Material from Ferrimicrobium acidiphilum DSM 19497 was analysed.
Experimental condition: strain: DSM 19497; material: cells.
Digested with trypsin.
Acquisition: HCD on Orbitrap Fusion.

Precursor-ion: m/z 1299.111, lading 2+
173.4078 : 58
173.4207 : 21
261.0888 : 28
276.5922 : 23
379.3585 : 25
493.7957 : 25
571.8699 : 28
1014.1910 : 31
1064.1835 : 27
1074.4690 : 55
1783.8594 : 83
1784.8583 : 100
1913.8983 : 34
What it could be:
1. EPVMEVEPGTILEVFTEDC[+57.0215]FAGK: 60%
Neutral mass: 2596.207 Da
Marked peaks:
1074.4690 y9+
1783.8594 y16+
1784.8583 y16+ isotope